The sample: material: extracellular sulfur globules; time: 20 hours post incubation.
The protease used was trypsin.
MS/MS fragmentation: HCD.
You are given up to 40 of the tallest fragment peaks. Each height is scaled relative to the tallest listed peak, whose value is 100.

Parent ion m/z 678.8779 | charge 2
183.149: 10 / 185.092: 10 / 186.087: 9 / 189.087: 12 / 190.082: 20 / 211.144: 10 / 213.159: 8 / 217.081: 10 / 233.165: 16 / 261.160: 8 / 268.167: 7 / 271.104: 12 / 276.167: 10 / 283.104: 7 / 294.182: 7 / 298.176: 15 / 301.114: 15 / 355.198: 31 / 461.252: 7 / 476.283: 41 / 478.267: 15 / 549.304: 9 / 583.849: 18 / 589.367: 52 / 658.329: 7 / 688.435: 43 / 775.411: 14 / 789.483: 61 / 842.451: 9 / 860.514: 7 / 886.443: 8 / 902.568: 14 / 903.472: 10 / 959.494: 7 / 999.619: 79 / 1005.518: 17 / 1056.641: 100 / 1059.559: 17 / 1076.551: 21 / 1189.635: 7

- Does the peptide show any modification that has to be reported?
  Negative.

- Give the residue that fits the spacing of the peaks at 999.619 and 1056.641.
  The distance between the peaks is 57.022, which fits the residue mass of glycine (G), 57.021.

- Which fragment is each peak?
  276.167: y2
476.283: y4
589.367: y5
688.435: y6
789.483: y7
902.568: y8
999.619: y9
1056.641: y10
301.114: b3
583.849: y11-H2O 2+
283.104: b3-H2O
183.149: internal PL-CO
186.087: internal GQ
211.144: internal PL
213.159: internal VI
268.167: internal GPL

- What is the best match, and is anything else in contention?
  DGQGPLTVISLTR [near certain, 99%]

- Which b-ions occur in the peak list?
  b3.